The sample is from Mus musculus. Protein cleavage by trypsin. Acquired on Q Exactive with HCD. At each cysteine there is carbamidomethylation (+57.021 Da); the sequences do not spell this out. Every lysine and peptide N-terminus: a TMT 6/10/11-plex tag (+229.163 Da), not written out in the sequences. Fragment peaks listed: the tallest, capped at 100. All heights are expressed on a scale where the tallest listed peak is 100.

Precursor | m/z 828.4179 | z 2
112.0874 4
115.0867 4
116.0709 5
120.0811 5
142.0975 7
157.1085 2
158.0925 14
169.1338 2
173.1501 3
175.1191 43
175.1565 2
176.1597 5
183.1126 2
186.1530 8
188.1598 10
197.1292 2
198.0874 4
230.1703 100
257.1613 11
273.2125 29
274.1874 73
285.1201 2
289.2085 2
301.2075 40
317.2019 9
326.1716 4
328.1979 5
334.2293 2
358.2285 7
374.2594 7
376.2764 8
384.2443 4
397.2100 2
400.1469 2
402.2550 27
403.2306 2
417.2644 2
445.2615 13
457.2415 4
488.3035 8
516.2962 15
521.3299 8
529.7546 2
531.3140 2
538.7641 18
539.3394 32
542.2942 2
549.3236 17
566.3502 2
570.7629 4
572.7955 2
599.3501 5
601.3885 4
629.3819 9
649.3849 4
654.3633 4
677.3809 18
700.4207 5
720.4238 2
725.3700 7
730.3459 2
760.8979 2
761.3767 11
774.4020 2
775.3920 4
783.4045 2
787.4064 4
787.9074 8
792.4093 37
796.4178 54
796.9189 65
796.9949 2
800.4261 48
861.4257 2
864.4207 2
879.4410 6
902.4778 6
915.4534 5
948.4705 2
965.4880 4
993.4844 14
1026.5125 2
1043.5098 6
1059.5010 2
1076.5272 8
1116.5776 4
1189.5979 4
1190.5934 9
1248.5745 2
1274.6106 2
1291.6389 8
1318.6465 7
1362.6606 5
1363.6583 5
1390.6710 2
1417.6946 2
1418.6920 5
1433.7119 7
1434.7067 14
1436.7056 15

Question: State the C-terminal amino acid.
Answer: R, arginine.

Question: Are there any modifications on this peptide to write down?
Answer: Yes. Modification list: oxidation on M8.

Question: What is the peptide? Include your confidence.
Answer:
  ATFQDSNM[Oxidation]LEVR [almost certain]

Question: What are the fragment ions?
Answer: 112.09 -> immonium R-NH3; 120.08 -> immonium F; 157.11 -> y1-H2O; 158.09 -> y1-NH3; 175.12 -> y1; 230.17 -> whole tag; 257.16 -> y2-NH3; 273.21 -> a1; 274.19 -> y2; 301.21 -> b1; 374.26 -> a2; 384.24 -> b2-H2O; 402.26 -> b2; 403.23 -> y3; 521.33 -> a3; 531.31 -> b3-H2O; 549.32 -> b3; 599.35 -> y5-CH4SO; 649.38 -> a4; 677.38 -> b4; 774.40 -> b5-H2O; 792.41 -> b5; 796.42 -> precursor-CH4SO 2+; 796.92 -> precursor-CH4SO 2+ iso1; 800.43 -> y7-CH4SO; 861.43 -> b6-H2O; 864.42 -> y7; 879.44 -> b6; 915.45 -> y8-CH4SO; 965.49 -> a7; 993.48 -> b7; 1043.51 -> y9-CH4SO; 1076.53 -> b8-CH4SO; 1189.60 -> b9-CH4SO; 1318.65 -> b10-CH4SO
Likely interfering peptide: SQAIASDVDYK (2+, m/z 827.96): 376.28 -> y1; 445.26 -> b2; 516.30 -> b3; 539.34 -> y2; 629.38 -> b4; 654.36 -> y3; 700.42 -> b5; 902.48 -> b7; 1116.58 -> b9